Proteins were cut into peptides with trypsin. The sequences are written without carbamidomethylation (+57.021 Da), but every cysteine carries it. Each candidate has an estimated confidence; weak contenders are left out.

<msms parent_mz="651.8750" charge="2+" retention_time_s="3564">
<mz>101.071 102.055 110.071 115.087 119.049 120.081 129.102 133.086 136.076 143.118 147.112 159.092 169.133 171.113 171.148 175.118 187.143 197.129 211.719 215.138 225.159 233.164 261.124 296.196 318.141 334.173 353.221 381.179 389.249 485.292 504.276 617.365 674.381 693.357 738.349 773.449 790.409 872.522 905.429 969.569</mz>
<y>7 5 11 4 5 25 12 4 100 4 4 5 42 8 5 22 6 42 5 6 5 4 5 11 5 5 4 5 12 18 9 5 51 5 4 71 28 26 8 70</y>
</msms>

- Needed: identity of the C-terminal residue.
  Arginine, written R.

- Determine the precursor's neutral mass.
  With 1.00728 as the proton mass, (m/z − 1.00728) × 2 = 1301.735 Da.

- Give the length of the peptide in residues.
  The peptide is 12 residues long.

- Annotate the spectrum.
  immonium Y 136.076, y(7) 773.449, y(9) 969.569, y(6) 674.381, internal PV 197.129, internal PV-CO 169.133, y(8) 872.522, y(1) 175.118, y(9)++ 485.292, y(3) 389.249, internal PVV 296.196, y(4) 504.276, b(2) 171.113, internal TL-CO 187.143, internal TL 215.138, internal YP 261.124, y(5) 617.365, b(3) 334.173, a(2) 143.118

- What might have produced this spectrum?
  IGYPVVGIDTLR
Chance of being right: 0.99

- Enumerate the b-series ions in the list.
  b2 and b3.

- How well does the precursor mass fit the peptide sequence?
  Against the calculated m/z of 651.8744, the error is +0.9 ppm.

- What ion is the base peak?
  Ion: immonium Y. m/z: 136.076. Corresponds to the immonium ion of tyrosine.